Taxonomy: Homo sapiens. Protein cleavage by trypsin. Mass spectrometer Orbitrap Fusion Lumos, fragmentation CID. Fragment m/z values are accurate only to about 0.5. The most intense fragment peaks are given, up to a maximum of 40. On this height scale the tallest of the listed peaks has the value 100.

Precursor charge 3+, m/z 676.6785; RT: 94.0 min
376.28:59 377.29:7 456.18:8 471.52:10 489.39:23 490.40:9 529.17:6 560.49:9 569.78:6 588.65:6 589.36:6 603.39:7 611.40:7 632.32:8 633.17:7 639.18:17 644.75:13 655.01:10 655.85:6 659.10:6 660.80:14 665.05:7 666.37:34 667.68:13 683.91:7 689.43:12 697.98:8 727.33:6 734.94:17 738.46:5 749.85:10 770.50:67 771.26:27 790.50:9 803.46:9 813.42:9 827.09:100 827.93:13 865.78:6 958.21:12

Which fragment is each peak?
376.28 [y1 +K(tmt)] | 489.39 [y2 +I] | 560.49 [y3 +A] | 689.43 [y4 +E] | 569.78 [y7 2+ +C(cam)EC(cam)] | 603.39 [b3 +(tmt)-MLE] | 803.46 [b5 +SL] | 734.94 [b10 2+] | 770.50 [b11 2+ +A] | 827.09 [b12 2+ +I] | 660.80 [y9-H2O 2+] | 377.29 [y1 iso1] | 490.40 [y2 iso1]

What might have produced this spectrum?
(tmt)-MLESLSC(cam)EC(cam)EAIK(tmt) (99%)

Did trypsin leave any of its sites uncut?
Zero.